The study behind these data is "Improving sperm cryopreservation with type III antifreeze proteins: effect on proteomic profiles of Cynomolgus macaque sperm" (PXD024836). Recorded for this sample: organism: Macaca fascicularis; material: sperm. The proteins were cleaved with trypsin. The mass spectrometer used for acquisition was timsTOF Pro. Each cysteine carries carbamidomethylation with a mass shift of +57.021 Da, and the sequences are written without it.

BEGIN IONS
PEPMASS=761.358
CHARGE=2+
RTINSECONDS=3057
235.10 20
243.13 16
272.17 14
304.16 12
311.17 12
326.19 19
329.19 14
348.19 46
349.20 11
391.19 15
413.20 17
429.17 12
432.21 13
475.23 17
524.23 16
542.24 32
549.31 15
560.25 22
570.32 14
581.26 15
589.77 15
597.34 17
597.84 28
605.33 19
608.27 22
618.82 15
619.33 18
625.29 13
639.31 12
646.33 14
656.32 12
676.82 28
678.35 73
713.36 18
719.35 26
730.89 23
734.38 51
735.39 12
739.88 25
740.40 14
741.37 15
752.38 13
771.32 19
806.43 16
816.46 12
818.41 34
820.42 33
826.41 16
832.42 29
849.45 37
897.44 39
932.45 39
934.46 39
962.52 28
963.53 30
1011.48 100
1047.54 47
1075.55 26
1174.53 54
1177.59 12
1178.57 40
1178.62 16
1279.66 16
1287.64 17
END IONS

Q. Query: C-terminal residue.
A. R (arginine).

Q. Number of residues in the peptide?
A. 12 residues long.

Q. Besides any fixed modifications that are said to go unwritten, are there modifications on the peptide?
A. No, nothing to report.

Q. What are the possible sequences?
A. SFLYNYEYLGPR
Chance of being right: 0.90
Could also be: none

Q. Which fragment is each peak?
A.
1011.48 → y_8
1174.53 → y_9
734.38 → y_6
348.19 → b_3
897.44 → y_7
608.27 → b_5-NH3
235.10 → b_2
771.32 → b_6-NH3
605.33 → y_5
1287.64 → y_10
272.17 → y_2
329.19 → y_3
752.38 → prec-H2O(2+)
625.29 → b_5

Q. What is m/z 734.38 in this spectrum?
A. It is y_6 at m/z 734.38: the last 6 residues (EYLGPR), charge 1+.

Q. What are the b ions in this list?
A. b2, b3 and b5.

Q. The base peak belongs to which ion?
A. Ion: y_8. m/z: 1011.48. Corresponds to the last 8 residues (NYEYLGPR), charge 1+.

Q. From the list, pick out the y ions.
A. y2, y3, y5, y6, y7, y8, y9 and y10.